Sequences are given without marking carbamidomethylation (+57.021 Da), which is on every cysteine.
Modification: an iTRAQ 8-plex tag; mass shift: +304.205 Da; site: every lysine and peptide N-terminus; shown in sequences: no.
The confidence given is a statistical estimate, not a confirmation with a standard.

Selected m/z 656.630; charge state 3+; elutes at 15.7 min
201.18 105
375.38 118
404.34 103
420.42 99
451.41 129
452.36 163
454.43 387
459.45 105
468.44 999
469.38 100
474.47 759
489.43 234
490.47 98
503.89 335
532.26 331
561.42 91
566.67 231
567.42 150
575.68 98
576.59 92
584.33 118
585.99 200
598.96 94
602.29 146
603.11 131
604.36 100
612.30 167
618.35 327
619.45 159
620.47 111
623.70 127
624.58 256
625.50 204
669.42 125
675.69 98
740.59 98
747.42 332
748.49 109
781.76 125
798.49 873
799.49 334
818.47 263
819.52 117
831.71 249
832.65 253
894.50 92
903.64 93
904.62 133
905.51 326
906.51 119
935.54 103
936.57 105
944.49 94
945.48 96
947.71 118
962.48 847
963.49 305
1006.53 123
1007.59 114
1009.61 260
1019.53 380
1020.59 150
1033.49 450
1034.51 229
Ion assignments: y4 (489.43), y5 +E (618.35), y6 +E (747.42), y7 +A (818.47), y8 +S (905.51), y9 +G (962.48), y10 +A (1033.49), y11²⁺ +H (585.99), b1 +F (452.36), b2 +C (612.30), b3 +G (669.42), b4 +E (798.49), b5 +H (935.54), b5²⁺ (468.44), b6 +A (1006.53), b6²⁺ (503.89), b7²⁺ +G (532.26), b11²⁺ (740.59), y9-NH3 (945.48), a2 (584.33), y4 isotope (490.47), y5 isotope (619.45), y6 isotope (748.49), b4 isotope (799.49), y7 isotope (819.52), y8 isotope (906.51), y9 isotope (963.49), y10 isotope (1034.51)
Peptide call: FCGEHAGSAEEENAR
Confidence in the match: 0.99
Other contenders: none
Elemental formula: C73[13C]7H122N25[15N]O30S
Share of listed intensity explained: 57%
Bond coverage: 11 of 14
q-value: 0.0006
Measured neutral mass: 1966.868 Da
Order taken from the database: E12-R15

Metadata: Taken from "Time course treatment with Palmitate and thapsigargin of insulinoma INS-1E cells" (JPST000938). The sample originates from Rattus rattus. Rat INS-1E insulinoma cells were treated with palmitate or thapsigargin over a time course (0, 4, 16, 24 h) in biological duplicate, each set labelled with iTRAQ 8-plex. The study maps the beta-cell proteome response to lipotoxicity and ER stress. Sample details: material: INS-1E insulinoma cells; strain: INS-1E. Enzyme: trypsin. Mass spectrometer: LTQ Orbitrap Velos. Fragmentation method: CID. Fragments were measured at unit resolution, so match them within 0.5 m/z.